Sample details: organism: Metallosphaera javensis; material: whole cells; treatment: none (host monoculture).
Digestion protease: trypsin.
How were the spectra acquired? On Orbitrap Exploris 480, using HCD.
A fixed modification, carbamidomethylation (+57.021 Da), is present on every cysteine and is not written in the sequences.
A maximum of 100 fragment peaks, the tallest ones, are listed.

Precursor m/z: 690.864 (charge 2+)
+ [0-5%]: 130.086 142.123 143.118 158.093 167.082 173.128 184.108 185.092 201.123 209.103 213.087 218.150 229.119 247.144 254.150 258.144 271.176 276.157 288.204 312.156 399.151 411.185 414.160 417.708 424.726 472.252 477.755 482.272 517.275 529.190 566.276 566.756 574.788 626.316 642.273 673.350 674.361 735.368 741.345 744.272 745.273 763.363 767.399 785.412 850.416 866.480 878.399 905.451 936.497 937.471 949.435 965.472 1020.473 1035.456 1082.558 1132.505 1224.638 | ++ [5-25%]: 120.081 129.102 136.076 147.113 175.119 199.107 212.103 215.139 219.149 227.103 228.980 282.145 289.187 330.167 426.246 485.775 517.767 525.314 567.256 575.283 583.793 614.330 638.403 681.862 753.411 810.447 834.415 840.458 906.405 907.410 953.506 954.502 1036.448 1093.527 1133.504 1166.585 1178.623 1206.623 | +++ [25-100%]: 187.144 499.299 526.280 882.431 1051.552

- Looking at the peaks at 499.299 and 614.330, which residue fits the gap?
  The interval measures 115.031 and matches aspartate (D), residue mass 115.027.

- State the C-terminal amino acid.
  R (arginine).

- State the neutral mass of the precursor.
  That works out to 1379.713 Da: (m/z − 1.00728) × 2.

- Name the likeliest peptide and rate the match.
  (pyro)-QAVESLRDPNLR [near certain]

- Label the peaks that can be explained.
  499.299: y4; 882.431: b8; 175.119: y1; 330.167: internal-ESL; 485.775: y8^2+; 1093.527: b10; 1178.623: a11; 681.862: p-H2O^2+; 1206.623: b11; 282.145: b3; 614.330: y5; 767.399: b7; 254.150: a3; 482.272: y4-NH3; 288.204: y2; 1082.558: y9-NH3; 866.480: y7-NH3; 472.252: internal-SLRD; 271.176: y2-NH3; 411.185: b4; 158.093: y1-NH3; 312.156: internal-ESL-H2O

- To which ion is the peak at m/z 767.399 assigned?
  The peak at m/z 767.399 is assigned to b7, which represents the first 7 residues (QAVESLR), charge 1+.